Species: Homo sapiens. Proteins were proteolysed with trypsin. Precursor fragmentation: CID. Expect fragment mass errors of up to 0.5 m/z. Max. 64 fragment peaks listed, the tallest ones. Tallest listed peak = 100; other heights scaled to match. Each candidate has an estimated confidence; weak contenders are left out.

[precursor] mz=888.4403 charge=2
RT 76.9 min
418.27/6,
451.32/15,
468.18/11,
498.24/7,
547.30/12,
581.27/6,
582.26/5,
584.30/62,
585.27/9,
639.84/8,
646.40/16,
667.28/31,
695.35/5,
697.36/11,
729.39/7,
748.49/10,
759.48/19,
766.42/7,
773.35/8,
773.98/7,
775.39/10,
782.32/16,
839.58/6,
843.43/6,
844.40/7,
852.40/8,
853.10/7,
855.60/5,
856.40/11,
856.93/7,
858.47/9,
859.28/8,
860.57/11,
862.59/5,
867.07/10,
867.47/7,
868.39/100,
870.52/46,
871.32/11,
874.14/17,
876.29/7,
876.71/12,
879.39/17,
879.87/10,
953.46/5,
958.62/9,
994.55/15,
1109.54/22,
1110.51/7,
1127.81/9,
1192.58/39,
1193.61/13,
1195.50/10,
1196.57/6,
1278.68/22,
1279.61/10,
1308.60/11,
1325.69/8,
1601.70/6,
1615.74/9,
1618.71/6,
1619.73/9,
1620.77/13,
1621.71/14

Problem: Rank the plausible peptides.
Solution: (tmtpro)-YLGQLDDSEFER
Confidence: 99%

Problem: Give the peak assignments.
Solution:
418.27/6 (?),
451.32/15 (y3),
468.18/11 (b1),
498.24/7 (?),
547.30/12 (?),
581.27/6 (b2),
582.26/5 (?),
584.30/62 (?),
585.27/9 (?),
639.84/8 (?),
646.40/16 (?),
667.28/31 (y5),
695.35/5 (?),
697.36/11 (?),
729.39/7 (?),
748.49/10 (b4-H2O),
759.48/19 (?),
766.42/7 (b4),
773.35/8 (?),
773.98/7 (?),
775.39/10 (?),
782.32/16 (y6),
839.58/6 (?),
843.43/6 (?),
844.40/7 (?),
852.40/8 (?),
853.10/7 (?),
855.60/5 (?),
856.40/11 (?),
856.93/7 (?),
858.47/9 (?),
859.28/8 (?),
860.57/11 (?),
862.59/5 (b5-NH3),
867.07/10 (?),
867.47/7 (?),
868.39/100 (?),
870.52/46 (?),
871.32/11 (?),
874.14/17 (?),
876.29/7 (?),
876.71/12 (?),
879.39/17 (?),
879.87/10 (?),
953.46/5 (?),
958.62/9 (?),
994.55/15 (b6),
1109.54/22 (b7),
1110.51/7 (b7 M+1),
1127.81/9 (?),
1192.58/39 (?),
1193.61/13 (?),
1195.50/10 (y10),
1196.57/6 (b8),
1278.68/22 (?),
1279.61/10 (?),
1308.60/11 (y11),
1325.69/8 (b9),
1601.70/6 (b11),
1615.74/9 (?),
1618.71/6 (?),
1619.73/9 (?),
1620.77/13 (?),
1621.71/14 (?)

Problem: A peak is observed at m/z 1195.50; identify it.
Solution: Identity of m/z 1195.50: y10 - the last 10 residues (GQLDDSEFER), charge 1+.

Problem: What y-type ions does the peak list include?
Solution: y3, y5, y6, y10 and y11.

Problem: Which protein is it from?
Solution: Protein GUCD1 (GUCD1, Q96NT3), residues 44 to 55.

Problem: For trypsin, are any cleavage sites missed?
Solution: Missed cleavages: none.